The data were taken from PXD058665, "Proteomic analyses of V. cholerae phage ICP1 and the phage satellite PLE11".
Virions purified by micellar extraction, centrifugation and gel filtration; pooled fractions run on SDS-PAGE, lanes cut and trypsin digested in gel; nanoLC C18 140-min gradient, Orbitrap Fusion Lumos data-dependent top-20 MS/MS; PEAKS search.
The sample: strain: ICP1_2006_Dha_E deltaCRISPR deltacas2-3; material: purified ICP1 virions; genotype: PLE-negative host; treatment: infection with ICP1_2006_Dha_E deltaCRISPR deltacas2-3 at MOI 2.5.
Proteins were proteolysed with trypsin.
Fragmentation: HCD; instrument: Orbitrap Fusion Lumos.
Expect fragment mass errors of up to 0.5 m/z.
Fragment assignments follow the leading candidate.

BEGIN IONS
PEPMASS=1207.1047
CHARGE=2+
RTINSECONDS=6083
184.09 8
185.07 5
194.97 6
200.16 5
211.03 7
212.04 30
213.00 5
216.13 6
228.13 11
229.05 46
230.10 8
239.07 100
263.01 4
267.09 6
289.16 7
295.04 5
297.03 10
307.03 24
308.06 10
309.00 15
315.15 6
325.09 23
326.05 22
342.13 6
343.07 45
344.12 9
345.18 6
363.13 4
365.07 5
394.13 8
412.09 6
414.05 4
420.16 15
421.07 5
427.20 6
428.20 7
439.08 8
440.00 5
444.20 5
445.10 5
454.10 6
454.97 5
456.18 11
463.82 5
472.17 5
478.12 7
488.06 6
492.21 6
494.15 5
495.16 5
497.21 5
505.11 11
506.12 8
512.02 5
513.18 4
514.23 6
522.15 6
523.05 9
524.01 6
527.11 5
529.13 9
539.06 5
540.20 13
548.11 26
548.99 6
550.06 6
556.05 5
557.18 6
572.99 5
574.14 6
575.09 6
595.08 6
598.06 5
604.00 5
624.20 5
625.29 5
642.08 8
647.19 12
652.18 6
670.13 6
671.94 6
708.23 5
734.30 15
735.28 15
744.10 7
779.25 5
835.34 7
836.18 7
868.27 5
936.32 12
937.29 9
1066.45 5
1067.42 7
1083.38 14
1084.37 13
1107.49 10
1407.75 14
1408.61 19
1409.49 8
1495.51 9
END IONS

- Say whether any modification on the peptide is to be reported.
  Yes. Mods: carbamidomethylation on C21.

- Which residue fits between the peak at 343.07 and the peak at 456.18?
  The separation is 113.11, consistent with leucine or isoleucine (L/I) at residue mass 113.08.

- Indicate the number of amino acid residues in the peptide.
  Residue count: 22.

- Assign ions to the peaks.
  {"b_2": 229.05, "b_3": 343.07, "b_2-NH3": 212.04, "y_5": 548.11, "y_2": 307.03, "b_3-H2O": 325.09, "y_3": 420.16, "y_7": 734.30, "y_10": 1083.38, "y_13": 1407.75, "b_5-NH3": 540.20, "y_9": 936.32, "y_6": 647.19, "b_4": 456.18, "y_9 13C": 937.29, "a_5": 529.13, "b_4-NH3": 439.08, "b_2-H2O": 211.03, "y_8": 835.34, "a_4": 428.20, "b_5": 557.18, "y_5 13C": 548.99, "a_3": 315.15, "y_3 13C": 421.07, "y_10-NH3": 1066.45}

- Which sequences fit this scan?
  * NNNLTFNTSPNIFTTSVGALC[+57.0215]K | 0.99

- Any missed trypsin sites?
  No, none.

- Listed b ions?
  b2, b3, b4 and b5.

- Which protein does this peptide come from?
  Putative baseplate component (ORF73, F1D195, Vibrio phage), residues 203 to 224.